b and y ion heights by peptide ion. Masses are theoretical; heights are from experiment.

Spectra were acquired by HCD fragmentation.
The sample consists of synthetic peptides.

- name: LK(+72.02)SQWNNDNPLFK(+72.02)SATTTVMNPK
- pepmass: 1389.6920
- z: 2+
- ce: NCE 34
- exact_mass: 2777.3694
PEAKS
(147.11,1813) "y1"
(244.17,8521) "y2"
(314.21,5942) "b2"
(358.21,4202) "y3"
(401.24,2352) "b3"
(489.25,4351) "y4"
(588.32,3835) "y5"
(689.37,2778) "y6"
(715.38,1722) "b5"
(790.41,3125) "y7"
(891.46,3940) "y8"
(962.50,2366) "y9"
(1049.53,9229) "y10"
(1249.65,10000) "y11"
(1396.71,5674) "y12"
(1606.85,7886) "y14"
(1720.89,1925) "y15"

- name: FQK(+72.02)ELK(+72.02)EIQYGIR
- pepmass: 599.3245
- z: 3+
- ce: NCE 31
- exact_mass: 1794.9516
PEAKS
(175.12,9263) "y1"
(254.65,215) "y4++"
(276.13,1017) "b2"
(288.20,1932) "y2"
(303.15,401) "b4++"
(318.68,310) "y5++"
(345.22,3809) "y3"
(375.22,578) "y6++"
(459.75,742) "b6++"
(476.25,2131) "b3"
(508.29,7690) "y4"
(524.27,67) "b7++"
(539.80,97) "y8++"
(580.81,304) "b8++"
(596.34,500) "y9++"
(605.29,3059) "b4"
(636.35,10000) "y5"
(718.38,2252) "b5"
(726.37,50) "b10++"
(749.43,4990) "y6"
(878.47,5625) "y7"
(918.49,547) "b6"
(1047.54,742) "b7"
(1078.59,754) "y8"
(1160.62,197) "b8"

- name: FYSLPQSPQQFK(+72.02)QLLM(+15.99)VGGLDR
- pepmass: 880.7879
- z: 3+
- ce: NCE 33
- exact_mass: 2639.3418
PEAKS
(175.12,6660) "y1"
(290.15,560) "y2"
(311.14,5039) "b2"
(398.17,5645) "b3"
(403.23,734) "y3"
(460.25,2137) "y4"
(511.26,568) "b4"
(517.27,10000) "y5"
(616.34,6846) "y6"
(763.38,6025) "y7"
(823.40,591) "b7"
(876.46,5391) "y8"
(909.48,1989) "y15++"
(989.54,3882) "y9"
(1048.51,1245) "b9"
(1065.55,1990) "y18++"
(1117.60,4690) "y10"
(1176.57,696) "b10"
(1317.72,2200) "y11"
(1323.64,893) "b11"
(1464.79,1635) "y12"
(1817.96,754) "y15"

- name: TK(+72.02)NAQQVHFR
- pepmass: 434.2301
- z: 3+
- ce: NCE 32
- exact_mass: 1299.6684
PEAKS
(175.12,10000) "y1"
(230.13,728) "y3++"
(244.13,737) "b4++"
(279.66,422) "y4++"
(302.17,2595) "b2"
(308.16,787) "b5++"
(322.19,981) "y2"
(372.19,1526) "b6++"
(407.72,329) "y6++"
(416.21,7188) "b3"
(459.25,3352) "y3"
(487.25,239) "b4"
(500.26,760) "y8++"
(558.31,2988) "y4"
(600.32,834) "y9++"
(615.31,139) "b5"
(686.37,3044) "y5"
(743.37,125) "b6"
(814.43,1838) "y6"
(885.47,442) "y7"
(999.51,338) "y8"